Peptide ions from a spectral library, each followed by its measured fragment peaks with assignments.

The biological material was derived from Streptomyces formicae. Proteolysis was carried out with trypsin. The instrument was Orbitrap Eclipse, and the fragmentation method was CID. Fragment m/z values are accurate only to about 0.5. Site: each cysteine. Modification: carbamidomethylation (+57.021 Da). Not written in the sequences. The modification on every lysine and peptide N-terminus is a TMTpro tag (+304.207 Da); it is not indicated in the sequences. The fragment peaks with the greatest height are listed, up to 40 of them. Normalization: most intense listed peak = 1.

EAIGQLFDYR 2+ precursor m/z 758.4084
321.18 (0.03) "y2-NH3"
338.14 (0.51) "y2"
339.12 (0.03)
434.27 (0.07) "b1"
505.31 (0.06) "b2"
548.37 (0.04)
618.41 (0.09) "b3"
645.38 (0.02)
663.43 (0.02)
675.36 (0.02) "b4"
701.95 (0.04)
714.41 (0.02)
740.44 (0.06)
741.45 (0.02)
749.36 (0.03) "precursor-H2O 2+"
749.91 (0.04)
803.48 (0.06) "b5"
863.90 (0.02)
898.46 (0.09) "y7"
916.51 (0.07) "b6"
1011.52 (0.04) "y8"
1063.65 (0.05) "b7"
1082.58 (0.12) "y9"
1083.58 (0.02) "y9 13C"
1161.60 (0.02) "b8-NH3"
1177.64 (0.02)
1178.65 (1.00) "b8"
1179.61 (0.16) "b8 13C"
1211.60 (0.02)
1286.62 (0.03)
1341.69 (0.03) "b9"
1354.66 (0.05)
1355.70 (0.17)
1356.68 (0.05)
1357.64 (0.03)
1358.68 (0.15)
1359.67 (0.11)
1360.66 (0.15)
1361.64 (0.15)
1362.61 (0.02)
Confidence: confident